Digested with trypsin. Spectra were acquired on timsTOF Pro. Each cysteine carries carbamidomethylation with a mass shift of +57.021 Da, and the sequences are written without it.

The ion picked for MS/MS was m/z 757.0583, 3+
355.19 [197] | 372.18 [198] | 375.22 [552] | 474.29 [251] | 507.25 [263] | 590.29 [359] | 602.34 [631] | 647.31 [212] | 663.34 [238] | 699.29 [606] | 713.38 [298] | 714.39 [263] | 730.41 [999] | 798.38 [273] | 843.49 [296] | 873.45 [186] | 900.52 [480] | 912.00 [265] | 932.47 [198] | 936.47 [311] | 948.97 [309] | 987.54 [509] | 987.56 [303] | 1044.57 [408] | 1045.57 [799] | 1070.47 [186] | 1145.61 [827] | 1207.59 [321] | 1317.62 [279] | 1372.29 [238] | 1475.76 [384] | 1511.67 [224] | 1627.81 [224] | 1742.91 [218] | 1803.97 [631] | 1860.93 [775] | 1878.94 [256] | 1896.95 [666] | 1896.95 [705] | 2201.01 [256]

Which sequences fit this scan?
VSSVGPPGGPTTSTGSGIQQVEVK
Posterior probability: 99%

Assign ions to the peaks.
375.22 (y3), 474.29 (y4), 507.25 (internal-PPGGPT), 602.34 (y5), 663.34 (b8-H2O), 713.38 (y6-NH3), 730.41 (y6), 843.49 (y7), 900.52 (y8), 936.47 (b11), 948.97 (y20++), 987.54 (y9), 1044.57 (y10), 1145.61 (y11), 1207.59 (b14-H2O), 1627.81 (y17-H2O), 1742.91 (y18), 1878.94 (y20-H2O), 1896.95 (y20)

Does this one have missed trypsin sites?
No site was missed.

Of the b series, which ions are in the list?
b11.

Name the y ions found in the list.
y3, y4, y5, y6, y7, y8, y9, y10, y11, y18 and y20.

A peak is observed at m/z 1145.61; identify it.
The identity of the m/z 1145.61 peak is y11: the last 11 residues (TGSGIQQVEVK), charge 1+.